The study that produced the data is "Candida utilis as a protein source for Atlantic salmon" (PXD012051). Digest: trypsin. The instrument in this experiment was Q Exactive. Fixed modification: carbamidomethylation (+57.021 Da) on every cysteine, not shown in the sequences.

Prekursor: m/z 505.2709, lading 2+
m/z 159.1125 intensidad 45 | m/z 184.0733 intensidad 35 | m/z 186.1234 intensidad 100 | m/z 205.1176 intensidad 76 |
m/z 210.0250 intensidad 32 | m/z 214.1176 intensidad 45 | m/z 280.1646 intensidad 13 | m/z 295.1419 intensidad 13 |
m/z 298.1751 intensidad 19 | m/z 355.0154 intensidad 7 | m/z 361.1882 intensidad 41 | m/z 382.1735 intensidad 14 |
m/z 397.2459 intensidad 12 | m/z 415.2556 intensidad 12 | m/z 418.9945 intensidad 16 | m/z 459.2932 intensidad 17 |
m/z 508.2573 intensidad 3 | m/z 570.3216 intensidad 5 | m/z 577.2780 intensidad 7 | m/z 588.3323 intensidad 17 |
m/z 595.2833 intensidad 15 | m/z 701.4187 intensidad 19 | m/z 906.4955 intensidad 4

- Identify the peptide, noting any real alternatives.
  NVFFSPLSV (prob. 99%)

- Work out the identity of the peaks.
  186.1234 → a2
205.1176 → y2
214.1176 → b2
280.1646 → internal SPL-H2O
295.1419 → internal FF
298.1751 → internal SPL
361.1882 → b3
382.1735 → internal FFS
397.2459 → y4-H2O
415.2556 → y4
508.2573 → b4
577.2780 → b5-H2O
595.2833 → b5

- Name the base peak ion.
  The ion a2 accounts for m/z 186.1234: the first 2 residues (NV), charge 1+, minus CO.

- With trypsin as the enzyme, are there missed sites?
  No.

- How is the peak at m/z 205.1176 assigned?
  At m/z 205.1176: y2, corresponding to the last 2 residues (SV), charge 1+.

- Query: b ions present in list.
  b2, b3, b4 and b5.